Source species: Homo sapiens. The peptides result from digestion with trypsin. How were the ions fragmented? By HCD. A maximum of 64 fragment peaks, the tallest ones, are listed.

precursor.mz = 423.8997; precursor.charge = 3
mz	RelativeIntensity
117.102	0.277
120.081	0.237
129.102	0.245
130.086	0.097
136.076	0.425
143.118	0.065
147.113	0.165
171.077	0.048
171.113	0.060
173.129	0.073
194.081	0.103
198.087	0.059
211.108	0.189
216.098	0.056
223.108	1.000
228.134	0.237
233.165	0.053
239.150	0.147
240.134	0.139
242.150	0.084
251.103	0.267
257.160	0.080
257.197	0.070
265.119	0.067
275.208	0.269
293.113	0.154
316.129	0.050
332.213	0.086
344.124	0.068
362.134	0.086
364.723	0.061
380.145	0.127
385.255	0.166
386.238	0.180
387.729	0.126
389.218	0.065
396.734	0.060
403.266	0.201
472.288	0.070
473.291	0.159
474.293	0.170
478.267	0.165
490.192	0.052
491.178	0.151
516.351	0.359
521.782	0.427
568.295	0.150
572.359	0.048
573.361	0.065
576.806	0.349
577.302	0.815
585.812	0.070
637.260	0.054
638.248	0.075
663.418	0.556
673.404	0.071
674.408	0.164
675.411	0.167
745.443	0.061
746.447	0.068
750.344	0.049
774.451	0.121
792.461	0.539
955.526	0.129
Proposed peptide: VQSYEFLQKK, firm
Modifications: none
Theoretical neutral mass: 1268.6765 Da
Error: +0.6 ppm
Matched intensity: 75%
Backbone bonds with an ion: 9 of 9
Fragment matches: 120.081 (Imm-F), 129.102 (y1-H2O), 130.086 (y1-NH3), 136.076 (Imm-Y), 147.113 (y1), 198.087 (int QS-H2O), 211.108 (b2-NH3), 216.098 (int QS), 223.108 (int SY-CO), 228.134 (b2), 242.150 (int LQ), 251.103 (int SY), 257.160 (int QK), 257.197 (y2-H2O), 265.119 (int YE-CO), 275.208 (y2), 293.113 (int YE), 332.213 (y5++), 362.134 (int SYE-H2O), 380.145 (int SYE), 385.255 (y3-H2O), 386.238 (y3-NH3), 387.729 (y6-H2O++), 389.218 (int FLQ), 396.734 (y6++), 403.266 (y3), 478.267 (y7++), 516.351 (y4), 521.782 (y8++), 576.806 (y9-H2O++), 577.302 (y9-NH3++), 585.812 (y9++), 663.418 (y5), 774.451 (y6-H2O), 792.461 (y6), 955.526 (y7)